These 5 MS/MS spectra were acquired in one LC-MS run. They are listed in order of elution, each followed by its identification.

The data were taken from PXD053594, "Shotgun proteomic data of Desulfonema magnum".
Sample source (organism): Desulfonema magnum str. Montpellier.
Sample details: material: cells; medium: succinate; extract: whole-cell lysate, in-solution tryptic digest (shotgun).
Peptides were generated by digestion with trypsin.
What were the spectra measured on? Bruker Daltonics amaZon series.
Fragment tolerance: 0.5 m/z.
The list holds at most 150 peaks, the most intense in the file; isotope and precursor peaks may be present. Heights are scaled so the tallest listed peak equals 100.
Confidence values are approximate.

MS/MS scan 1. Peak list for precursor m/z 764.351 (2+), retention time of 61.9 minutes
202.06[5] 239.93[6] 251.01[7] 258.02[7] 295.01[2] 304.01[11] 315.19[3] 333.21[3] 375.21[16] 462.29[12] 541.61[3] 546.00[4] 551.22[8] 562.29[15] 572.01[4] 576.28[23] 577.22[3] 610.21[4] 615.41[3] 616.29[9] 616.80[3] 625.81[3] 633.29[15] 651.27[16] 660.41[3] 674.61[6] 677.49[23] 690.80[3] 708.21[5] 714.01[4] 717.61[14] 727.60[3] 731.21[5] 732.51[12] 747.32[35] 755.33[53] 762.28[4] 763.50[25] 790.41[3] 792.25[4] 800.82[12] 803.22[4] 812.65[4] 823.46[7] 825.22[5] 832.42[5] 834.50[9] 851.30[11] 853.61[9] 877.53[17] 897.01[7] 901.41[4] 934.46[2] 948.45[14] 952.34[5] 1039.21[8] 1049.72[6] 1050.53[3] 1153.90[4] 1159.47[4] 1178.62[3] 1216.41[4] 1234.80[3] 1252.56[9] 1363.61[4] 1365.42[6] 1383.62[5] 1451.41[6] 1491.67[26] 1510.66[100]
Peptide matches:
* MFAETAEATNSVEK | 0.99
PTMs: none | Intensity explained: 38% | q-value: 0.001
Fragment annotation: 375.21 y3, 462.29 y4, 576.28 y5, 677.49 y6, 877.53 y8, 948.45 y9, 1178.62 y11, 651.27 b6, 851.30 b8, 952.34 b9, 1252.56 b12, 616.29 y12-H2O++, 562.29 b5-H2O, 633.29 b6-H2O, 762.28 b7-H2O, 934.46 b9-H2O, 1363.61 b13-H2O, 823.46 a8, 755.33 p-H2O++, 577.22 y5 13C

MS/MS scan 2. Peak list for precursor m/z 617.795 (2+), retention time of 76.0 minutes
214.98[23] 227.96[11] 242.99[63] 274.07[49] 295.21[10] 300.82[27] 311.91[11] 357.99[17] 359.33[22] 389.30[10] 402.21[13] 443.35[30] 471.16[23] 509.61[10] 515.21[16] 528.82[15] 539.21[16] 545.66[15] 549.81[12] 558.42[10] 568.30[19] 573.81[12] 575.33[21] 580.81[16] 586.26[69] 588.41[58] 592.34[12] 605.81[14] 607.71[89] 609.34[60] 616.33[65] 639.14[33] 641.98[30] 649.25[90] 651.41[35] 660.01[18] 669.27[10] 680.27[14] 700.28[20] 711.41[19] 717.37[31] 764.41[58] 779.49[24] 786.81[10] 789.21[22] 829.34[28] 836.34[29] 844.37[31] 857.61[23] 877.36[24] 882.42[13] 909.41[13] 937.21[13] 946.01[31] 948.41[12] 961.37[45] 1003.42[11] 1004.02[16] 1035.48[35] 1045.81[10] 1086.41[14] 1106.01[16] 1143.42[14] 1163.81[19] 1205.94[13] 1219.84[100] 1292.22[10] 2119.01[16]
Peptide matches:
* IEDIDMEDVR | 0.99
PTMs: none | Intensity explained: 29% | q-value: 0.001
Fragment annotation: 274.07 y2, 389.30 y3, 649.25 y5, 764.41 y6, 877.36 y7, 242.99 b2, 357.99 b3, 471.16 b4, 586.26 b5, 717.37 b6, 961.37 b8, 568.30 b5-H2O, 214.98 a2

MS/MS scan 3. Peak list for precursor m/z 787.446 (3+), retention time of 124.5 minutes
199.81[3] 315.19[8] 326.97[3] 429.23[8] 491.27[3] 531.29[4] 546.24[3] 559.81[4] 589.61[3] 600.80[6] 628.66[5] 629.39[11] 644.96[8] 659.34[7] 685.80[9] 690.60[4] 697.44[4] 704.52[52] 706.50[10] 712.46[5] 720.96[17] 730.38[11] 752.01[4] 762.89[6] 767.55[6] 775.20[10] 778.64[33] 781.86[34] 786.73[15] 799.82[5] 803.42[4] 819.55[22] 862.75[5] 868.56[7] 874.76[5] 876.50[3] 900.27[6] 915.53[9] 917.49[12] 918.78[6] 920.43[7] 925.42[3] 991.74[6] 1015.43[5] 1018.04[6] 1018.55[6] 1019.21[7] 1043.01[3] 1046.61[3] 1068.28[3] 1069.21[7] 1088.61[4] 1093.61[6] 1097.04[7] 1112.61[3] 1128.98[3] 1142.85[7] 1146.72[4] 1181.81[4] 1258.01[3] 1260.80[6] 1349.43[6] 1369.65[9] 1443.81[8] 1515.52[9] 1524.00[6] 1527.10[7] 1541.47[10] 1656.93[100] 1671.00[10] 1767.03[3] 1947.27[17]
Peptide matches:
* APGTSLYVRPTIIATDPYLGVR | 0.99
PTMs: none | Intensity explained: 48% | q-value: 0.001
Fragment annotation: 704.52 y6, 819.55 y7, 920.43 y8, 991.74 y9, 1671.00 y15, 1947.27 y17, 1068.28 y19++, 1369.65 b13, 685.80 b13++, 720.96 b14++, 1656.93 b16, 1093.61 b21++, 706.50 y19-H2O+++, 868.56 b17-H2O++, 917.49 y16++ or a9, 781.86 p-H2O+++

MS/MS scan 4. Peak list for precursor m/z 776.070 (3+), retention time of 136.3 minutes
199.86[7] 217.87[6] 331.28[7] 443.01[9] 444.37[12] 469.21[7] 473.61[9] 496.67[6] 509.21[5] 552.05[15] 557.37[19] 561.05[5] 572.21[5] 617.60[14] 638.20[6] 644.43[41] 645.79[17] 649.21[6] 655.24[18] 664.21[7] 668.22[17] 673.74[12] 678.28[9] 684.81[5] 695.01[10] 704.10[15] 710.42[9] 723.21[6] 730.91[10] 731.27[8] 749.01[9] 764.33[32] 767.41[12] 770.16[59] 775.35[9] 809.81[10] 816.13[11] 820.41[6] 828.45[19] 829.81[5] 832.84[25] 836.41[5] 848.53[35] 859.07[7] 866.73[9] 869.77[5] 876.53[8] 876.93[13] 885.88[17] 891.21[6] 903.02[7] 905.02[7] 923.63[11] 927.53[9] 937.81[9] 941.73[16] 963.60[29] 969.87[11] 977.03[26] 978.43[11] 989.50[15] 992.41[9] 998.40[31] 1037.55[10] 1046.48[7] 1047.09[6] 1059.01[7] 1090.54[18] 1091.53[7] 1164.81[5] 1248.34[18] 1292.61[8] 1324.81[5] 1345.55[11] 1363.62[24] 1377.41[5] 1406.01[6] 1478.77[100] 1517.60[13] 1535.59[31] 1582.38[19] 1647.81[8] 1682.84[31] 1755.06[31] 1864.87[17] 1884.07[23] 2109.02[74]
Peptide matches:
* ADGQAETYREELDGFSILIAK | 0.99
PTMs: none | Intensity explained: 59% | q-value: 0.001
Fragment annotation: 331.28 y3, 444.37 y4, 557.37 y5, 644.43 y6, 848.53 y8, 963.60 y9, 668.22 y12++, 1755.06 y15, 1884.07 y16, 978.43 y17++, 695.01 y18+++, 572.21 b6, 836.41 b8, 992.41 b9, 496.67 b9++, 1363.62 b12, 1478.77 b13, 1535.59 b14, 1682.84 b15, 885.88 b16++, 998.40 b18++, 2109.02 b19, 1090.54 b20++, 655.24 b7-H2O, 1345.55 b12-H2O, 730.91 b13-H2O++, 1517.60 b14-H2O, 832.84 b15-H2O++, 876.53 b16-H2O++, 1864.87 b17-H2O, 989.50 b18-H2O++, 770.16 p-H2O+++

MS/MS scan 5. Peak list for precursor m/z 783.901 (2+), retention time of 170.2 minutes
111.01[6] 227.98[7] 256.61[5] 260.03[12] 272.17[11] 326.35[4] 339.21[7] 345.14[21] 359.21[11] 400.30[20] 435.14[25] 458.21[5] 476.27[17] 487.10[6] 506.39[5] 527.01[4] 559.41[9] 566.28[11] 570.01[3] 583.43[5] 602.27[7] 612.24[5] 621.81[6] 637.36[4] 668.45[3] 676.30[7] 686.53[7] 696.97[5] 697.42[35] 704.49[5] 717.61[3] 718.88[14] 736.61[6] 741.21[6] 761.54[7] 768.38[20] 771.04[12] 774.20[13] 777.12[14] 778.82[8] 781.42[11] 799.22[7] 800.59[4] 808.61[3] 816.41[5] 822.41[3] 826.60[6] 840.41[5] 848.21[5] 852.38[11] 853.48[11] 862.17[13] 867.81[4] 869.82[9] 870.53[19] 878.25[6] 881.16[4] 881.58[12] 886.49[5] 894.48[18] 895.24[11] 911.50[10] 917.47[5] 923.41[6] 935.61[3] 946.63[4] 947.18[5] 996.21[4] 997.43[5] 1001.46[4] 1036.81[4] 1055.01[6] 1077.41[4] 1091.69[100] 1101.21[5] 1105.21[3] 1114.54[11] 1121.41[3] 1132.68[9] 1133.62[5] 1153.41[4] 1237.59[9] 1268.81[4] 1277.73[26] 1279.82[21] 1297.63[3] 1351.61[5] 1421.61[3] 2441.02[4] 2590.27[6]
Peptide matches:
* TWGMPLLAMMYPR | 0.99
PTMs: none | Intensity explained: 47% | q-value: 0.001
Fragment annotation: 272.17 y2, 435.14 y3, 566.28 y4, 697.42 y5, 768.38 y6, 881.58 y7, 1091.69 y9, 1279.82 y11, 345.14 b3, 476.27 b4, 686.53 b6, 870.53 b8, 1001.46 b9, 1132.68 b10, 458.21 b4-H2O, 668.45 b6-H2O, 781.42 b7-H2O, 852.38 b8-H2O, 1114.54 b10-H2O, 1277.73 b11-H2O, 260.03 a2, 1133.62 b10 13C